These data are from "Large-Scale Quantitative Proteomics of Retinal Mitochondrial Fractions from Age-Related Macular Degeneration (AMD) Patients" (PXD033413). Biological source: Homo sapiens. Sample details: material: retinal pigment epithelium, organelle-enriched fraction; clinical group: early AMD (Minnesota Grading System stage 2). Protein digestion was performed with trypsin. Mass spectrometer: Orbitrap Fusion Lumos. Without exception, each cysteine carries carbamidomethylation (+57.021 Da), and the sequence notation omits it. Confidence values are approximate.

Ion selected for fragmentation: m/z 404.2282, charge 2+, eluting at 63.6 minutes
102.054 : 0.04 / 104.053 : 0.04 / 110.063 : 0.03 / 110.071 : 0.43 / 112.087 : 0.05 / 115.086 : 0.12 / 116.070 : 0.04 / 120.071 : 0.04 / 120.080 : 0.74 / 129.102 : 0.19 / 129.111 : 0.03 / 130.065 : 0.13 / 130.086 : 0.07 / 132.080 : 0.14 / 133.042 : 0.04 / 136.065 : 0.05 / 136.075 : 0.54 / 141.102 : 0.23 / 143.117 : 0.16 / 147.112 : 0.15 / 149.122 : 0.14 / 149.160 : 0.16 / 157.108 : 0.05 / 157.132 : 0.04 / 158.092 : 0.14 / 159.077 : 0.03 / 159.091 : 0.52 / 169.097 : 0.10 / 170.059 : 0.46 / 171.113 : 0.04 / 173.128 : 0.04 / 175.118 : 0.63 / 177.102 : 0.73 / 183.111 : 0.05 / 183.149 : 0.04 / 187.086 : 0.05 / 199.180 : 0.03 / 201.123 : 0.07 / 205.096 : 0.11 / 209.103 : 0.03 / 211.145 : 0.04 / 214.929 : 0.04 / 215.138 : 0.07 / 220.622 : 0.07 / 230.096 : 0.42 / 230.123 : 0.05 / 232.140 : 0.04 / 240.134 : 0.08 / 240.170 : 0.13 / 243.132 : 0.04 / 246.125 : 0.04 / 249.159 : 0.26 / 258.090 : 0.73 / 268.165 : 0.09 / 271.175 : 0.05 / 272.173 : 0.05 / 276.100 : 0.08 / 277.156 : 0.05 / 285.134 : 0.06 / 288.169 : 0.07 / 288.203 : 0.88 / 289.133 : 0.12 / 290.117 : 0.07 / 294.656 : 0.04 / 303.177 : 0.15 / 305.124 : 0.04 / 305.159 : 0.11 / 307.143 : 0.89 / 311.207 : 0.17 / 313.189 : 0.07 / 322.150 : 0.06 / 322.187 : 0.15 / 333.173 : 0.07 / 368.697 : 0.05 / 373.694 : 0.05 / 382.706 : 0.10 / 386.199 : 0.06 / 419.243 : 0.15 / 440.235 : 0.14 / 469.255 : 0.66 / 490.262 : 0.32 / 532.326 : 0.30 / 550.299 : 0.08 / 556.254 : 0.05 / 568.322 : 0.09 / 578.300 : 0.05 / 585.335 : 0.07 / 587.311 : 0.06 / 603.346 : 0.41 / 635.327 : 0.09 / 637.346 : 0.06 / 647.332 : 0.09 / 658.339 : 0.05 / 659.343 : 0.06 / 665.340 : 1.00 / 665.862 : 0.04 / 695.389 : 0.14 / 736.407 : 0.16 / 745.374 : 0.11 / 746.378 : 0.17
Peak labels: 175.118 y1; 322.187 y2; 469.255 y3; 568.322 y4; 637.346 y5; 736.407 y6; 171.113 b2; 240.134 b3; 157.108 y1-H2O; 158.092 y1-NH3; 305.159 y2-NH3; 143.117 a2; 112.087 imm R-NH3; 120.080 imm F
Call: AVS(-18.01)VFFR
Estimated confidence: very likely
Runners-up: n/a
Elemental formula: C40H58N10O8
Monoisotopic mass: 806.4439 Da
Precursor error: -2.5 ppm
Explained intensity: 19%
Bonds covered: 6 of 6
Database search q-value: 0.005
From protein: Monocarboxylate transporter 3 (SLC16A8, O95907)
Taxon: Homo sapiens
Precursor neutral mass: 806.442 Da
Residues the ladder does not order: none